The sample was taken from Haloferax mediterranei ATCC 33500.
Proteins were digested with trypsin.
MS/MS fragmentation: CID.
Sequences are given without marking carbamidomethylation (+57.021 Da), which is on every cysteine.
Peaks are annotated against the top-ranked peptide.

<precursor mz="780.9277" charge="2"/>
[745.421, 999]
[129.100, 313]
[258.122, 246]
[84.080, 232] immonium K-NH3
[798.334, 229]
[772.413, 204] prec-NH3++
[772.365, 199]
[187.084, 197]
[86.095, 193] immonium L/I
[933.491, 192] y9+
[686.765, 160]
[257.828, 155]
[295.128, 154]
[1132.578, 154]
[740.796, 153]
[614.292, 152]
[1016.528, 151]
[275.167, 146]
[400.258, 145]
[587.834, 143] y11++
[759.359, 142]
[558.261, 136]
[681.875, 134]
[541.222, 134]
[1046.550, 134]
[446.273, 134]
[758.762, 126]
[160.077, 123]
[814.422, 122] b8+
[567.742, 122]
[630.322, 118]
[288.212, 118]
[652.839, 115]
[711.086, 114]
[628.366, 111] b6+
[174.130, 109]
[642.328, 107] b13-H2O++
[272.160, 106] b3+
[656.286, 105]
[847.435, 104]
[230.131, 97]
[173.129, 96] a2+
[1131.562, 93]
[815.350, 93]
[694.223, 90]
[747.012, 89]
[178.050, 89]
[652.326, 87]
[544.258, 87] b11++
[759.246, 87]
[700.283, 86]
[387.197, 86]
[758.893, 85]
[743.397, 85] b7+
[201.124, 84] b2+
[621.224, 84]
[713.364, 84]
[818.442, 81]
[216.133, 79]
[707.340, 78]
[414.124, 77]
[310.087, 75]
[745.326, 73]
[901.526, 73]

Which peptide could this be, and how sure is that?
TVADKLDAGESITLK
Confidence: 99%

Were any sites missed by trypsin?
1: after K5.

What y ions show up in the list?
y9 and y11.

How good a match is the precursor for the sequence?
Against the calculated m/z of 780.9276, the error is +0.1 ppm.